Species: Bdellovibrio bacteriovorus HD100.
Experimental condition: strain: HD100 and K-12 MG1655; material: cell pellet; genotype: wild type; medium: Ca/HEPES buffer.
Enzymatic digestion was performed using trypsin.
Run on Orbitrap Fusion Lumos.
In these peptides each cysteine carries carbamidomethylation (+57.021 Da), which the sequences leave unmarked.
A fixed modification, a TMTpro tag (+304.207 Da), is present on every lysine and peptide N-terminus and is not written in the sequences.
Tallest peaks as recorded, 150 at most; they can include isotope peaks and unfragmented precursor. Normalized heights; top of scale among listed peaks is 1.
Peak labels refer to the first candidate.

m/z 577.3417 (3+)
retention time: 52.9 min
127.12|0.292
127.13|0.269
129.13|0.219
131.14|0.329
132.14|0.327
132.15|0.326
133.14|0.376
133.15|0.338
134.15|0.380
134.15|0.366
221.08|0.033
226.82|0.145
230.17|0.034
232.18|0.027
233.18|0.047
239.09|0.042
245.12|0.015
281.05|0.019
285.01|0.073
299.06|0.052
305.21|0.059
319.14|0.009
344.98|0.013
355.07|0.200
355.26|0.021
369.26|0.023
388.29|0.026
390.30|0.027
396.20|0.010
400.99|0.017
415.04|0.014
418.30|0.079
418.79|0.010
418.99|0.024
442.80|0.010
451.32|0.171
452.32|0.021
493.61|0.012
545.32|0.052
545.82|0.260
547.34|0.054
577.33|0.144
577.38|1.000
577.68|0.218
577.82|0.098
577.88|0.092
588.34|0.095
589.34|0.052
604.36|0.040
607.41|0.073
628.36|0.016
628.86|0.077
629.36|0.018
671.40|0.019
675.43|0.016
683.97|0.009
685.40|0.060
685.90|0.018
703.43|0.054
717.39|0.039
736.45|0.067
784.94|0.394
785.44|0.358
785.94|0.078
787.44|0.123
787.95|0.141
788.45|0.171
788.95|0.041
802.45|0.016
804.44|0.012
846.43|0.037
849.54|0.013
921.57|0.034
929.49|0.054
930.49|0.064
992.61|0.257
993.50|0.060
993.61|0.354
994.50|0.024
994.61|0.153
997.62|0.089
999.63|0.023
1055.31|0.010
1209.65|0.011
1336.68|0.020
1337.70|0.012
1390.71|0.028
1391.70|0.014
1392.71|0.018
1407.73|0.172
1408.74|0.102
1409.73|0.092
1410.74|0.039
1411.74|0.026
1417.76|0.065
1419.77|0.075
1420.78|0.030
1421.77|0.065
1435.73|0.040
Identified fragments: y6 (588.34); y7 (717.39); y8 (846.43); y9 (993.50); b1++ (369.26); b2++ (442.80); b6++ (628.86); b7++ (685.40); y2-NH3 (245.12); cleaved tag (305.21); reporter (127.12); reporter (127.13); reporter (129.13); reporter (131.14); reporter (132.14); reporter (132.15); reporter (133.14); reporter (133.15); reporter (134.15); reporter (134.15); b6++ isotope (629.36); b7++ isotope (685.90); y9 isotope (994.50)
Match: KFEEGGLVSR 0.90
Modified residues: only the fixed ones | Theoretical neutral mass: 1729.0020 Da | Error: +0.8 ppm | Intensity explained: 36% | Bonds covered: 6 of 9 | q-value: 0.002 | Protein: Ferric uptake regulator-like protein (Bd1656, Q6MMH5) | Observed mass: 1729.003 Da